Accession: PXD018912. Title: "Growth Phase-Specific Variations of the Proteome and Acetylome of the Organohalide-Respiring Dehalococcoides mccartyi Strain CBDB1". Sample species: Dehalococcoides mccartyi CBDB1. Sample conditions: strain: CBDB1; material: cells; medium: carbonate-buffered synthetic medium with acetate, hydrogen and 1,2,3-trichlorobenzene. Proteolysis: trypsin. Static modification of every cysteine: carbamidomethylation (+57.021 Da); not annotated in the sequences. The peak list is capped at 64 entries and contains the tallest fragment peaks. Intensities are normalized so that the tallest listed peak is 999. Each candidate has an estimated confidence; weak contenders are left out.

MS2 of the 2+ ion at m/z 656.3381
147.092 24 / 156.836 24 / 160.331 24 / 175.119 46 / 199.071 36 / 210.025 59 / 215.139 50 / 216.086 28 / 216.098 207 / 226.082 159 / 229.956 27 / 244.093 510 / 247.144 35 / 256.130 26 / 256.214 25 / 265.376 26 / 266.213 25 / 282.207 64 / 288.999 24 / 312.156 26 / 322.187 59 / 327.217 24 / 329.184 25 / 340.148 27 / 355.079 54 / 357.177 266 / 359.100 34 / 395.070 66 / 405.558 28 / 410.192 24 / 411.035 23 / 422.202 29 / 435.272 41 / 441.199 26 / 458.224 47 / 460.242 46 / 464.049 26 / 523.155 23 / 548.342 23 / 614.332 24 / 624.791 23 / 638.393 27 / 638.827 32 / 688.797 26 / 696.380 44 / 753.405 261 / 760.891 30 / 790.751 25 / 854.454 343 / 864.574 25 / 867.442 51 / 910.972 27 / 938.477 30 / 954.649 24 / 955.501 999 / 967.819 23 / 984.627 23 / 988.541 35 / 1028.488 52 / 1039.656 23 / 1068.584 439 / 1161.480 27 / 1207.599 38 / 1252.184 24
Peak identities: 175.119 y1+, 215.139 int(IT), 216.098 a2+, 226.082 b2-H2O+, 244.093 b2+, 322.187 y2+, 329.184 a3+, 340.148 b3-NH3+, 357.177 b3+, 435.272 y3+, 441.199 b4-NH3+, 458.224 b4+, 696.380 y5+, 753.405 y6+, 854.454 y7+, 938.477 y8-NH3+, 955.501 y8+, 1068.584 y9+
Ranked matches:
1. NEITTGNFIFR	confident, 99%
Modifications: none
Elemental formula: C59H90N16O18
Monoisotopic mass: 1310.6619 Da
Error: -0.2 ppm
Cleavages seen: 8 of 10
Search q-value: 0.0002
From protein: Glycine--tRNA ligase (glyS, A0A916P4S8)
Residues: 172-182
Precursor neutral mass: 1310.662 Da